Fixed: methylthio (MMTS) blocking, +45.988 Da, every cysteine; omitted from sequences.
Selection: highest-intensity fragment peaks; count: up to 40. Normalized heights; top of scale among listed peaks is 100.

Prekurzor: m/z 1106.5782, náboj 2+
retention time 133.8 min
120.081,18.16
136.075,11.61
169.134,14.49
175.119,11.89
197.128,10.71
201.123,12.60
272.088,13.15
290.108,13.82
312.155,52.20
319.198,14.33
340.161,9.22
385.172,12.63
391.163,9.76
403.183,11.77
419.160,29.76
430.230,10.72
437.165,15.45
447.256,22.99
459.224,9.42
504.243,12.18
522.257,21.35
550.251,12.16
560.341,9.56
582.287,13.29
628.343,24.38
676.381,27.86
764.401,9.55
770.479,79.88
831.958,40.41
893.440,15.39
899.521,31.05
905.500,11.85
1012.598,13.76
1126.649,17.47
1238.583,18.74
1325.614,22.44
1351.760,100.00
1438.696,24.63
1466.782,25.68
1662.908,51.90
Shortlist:
1. ISDSFPVDPQNIEPLIQTAK 0.99
Modifications: none; Chemical formula: C99H158N24O33; Theoretical neutral mass: 2211.1423 Da; Error: -0.2 ppm; Bonds covered: 12 of 19; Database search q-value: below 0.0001; Species: Gallus gallus
Peaks accounted for:
mz,ion
1351.760,y12
770.479,y7
312.155,internal-PVD
1662.908,y15
831.958,y15++
899.521,y8
676.381,y12++
1466.782,y13
447.256,y4
522.257,a5
120.081,imm. F
1126.649,y10
437.165,internal-SDSF
169.134,internal-PV-CO
319.198,y3
1012.598,y9
582.287,internal-PQNIE
385.172,b4-H2O
201.123,b2
550.251,b5
905.500,y16++
403.183,b4
430.230,y4-NH3
197.128,internal-PV
560.341,y5
459.224,internal-FPVD
340.161,internal-PQN

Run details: Taxon: Gallus gallus. Conditions of this sample: strain: specific-pathogen-free White Leghorn; material: spleen; time: 4 days post-infection. The peptides come from proteins digested with trypsin. MS used: Q Exactive.